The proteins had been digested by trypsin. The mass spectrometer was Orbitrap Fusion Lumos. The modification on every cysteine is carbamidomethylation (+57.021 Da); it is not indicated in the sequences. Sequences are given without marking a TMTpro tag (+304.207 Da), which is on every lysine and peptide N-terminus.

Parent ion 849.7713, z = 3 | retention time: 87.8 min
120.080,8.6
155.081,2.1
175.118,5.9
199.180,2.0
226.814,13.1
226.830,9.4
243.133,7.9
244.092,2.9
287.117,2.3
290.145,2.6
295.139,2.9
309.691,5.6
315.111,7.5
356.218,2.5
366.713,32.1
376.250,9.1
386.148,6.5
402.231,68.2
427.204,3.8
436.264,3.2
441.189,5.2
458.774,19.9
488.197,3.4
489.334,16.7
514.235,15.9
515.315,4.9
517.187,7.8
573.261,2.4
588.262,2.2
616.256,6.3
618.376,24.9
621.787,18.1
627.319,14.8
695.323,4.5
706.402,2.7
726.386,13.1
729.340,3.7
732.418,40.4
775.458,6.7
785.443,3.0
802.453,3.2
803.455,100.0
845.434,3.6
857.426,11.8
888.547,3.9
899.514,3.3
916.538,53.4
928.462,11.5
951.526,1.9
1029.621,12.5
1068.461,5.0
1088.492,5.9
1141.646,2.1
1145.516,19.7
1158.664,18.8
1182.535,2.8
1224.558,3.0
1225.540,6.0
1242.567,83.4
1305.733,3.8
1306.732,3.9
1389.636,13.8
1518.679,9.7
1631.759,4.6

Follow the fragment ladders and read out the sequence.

Taking the precursor at m/z 849.7713 with its charge of 3+, we get a neutral mass of 2546.292 Da.

The y series is read from the C-terminus and starts from water plus a proton (19.018):
y1 175.118: +156.100 = R
y2 290.145: +115.027 = D
y3 427.204: +137.059 = H
y4 514.235: +87.031 = S
y5 627.319: +113.084 = L/I
y6 726.386: +99.067 = V
y7 857.426: +131.040 = M
y8 928.462: +71.036 = A
y9 1088.492: +160.030 = C(+57.02)
y10 1145.516: +57.024 = G
y11 1242.567: +97.051 = P
y12 1389.636: +147.069 = F
y13 1518.679: +129.043 = E
y14 1631.759: +113.080 = L/I
The last y ion falls 915.54 short of MH+, which corresponds to unidentified residues

b ladder (N-terminus first), start = proton (1.007):
b1 376.250: +375.243 = A with the terminal +304.21
b2 489.334: +113.084 = L/I
b3 618.376: +129.042 = E
b4 732.418: +114.042 = N
b5 803.455: +71.037 = A
b6 916.538: +113.083 = L/I
b7 1029.621: +113.083 = L/I
b8 1158.664: +129.043 = E
b9 1305.733: +147.069 = F

The matched peptide is ALENALLEFPGCAMVISHDR, calculated mass 2546.295 Da. The steps do not tell L from I, so the letters chosen there are not shown by the ladders.

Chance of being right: 99%
Interpreted peaks: 175.118 = y1 | 290.145 = y2 | 427.204 = y3 | 514.235 = y4 | 627.319 = y5 | 726.386 = y6 | 857.426 = y7 | 928.462 = y8 | 1088.492 = y9 | 1145.516 = y10 | 573.261 = y10^2 | 1242.567 = y11 | 621.787 = y11^2 | 1389.636 = y12 | 695.323 = y12^2 | 1518.679 = y13 | 1631.759 = y14 | 376.250 = b1 | 489.334 = b2 | 618.376 = b3 | 732.418 = b4 | 803.455 = b5 | 916.538 = b6 | 1029.621 = b7 | 1158.664 = b8 | 1305.733 = b9 | 1224.558 = y11-H2O | 1225.540 = y11-NH3 | 785.443 = b5-H2O | 899.514 = b6-NH3 | 1141.646 = b8-NH3 | 775.458 = a5 | 888.547 = a6 | 155.081 = internal PG | 243.133 = internal LE | 244.092 = internal EN | 315.111 = internal PGC | 356.218 = internal LLE | 386.148 = internal PGCA | 517.187 = internal PGCAM | 616.256 = internal PGCAMV | 120.080 = imm(F) | 1306.732 = b9 iso1